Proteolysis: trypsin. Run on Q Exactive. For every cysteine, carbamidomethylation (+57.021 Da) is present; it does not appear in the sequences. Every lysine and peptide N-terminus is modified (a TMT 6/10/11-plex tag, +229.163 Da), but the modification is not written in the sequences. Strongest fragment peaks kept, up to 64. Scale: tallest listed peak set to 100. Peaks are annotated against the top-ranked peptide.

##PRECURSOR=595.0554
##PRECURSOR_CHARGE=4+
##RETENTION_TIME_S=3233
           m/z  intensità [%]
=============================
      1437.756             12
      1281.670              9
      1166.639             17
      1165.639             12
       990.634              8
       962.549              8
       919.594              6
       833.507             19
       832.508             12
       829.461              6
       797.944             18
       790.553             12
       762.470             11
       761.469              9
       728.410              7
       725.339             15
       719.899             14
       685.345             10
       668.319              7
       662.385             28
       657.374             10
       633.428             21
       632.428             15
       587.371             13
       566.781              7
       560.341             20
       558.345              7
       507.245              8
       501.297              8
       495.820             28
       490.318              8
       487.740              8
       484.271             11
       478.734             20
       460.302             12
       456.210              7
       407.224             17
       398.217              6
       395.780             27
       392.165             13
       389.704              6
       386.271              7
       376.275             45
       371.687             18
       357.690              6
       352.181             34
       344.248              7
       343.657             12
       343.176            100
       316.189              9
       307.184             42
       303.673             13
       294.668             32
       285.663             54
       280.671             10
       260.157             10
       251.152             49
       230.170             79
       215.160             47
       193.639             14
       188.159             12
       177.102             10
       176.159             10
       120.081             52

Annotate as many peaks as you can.
376.275: y(1) +K, 790.553: y(3) +GK, 395.780: y(3)++, 919.594: y(4) +E, 460.302: y(4)++, 990.634: y(5) +A, 495.820: y(5)++, 560.341: y(6)++ +E, 662.385: y(8)++ +GF, 719.899: y(9)++ +D, 797.944: y(11)++ +GV, 386.271: b(1) +R, 193.639: b(1)++, 501.297: b(2) +D, 251.152: b(2)++, 392.165: b(4)++ +S(ph)D, 484.271: b(2)-NH3, 285.663: b(3)-H3PO4++, 685.345: b(4)-H3PO4, 343.176: b(4)-H3PO4++, 371.687: b(5)-H3PO4++, 478.734: b(7)-H3PO4++, 507.245: b(8)-H3PO4++, 120.081: F immonium, 230.170: tag ion

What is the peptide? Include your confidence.
1. RDS(ph)DGVDGFEAEGKK	0.99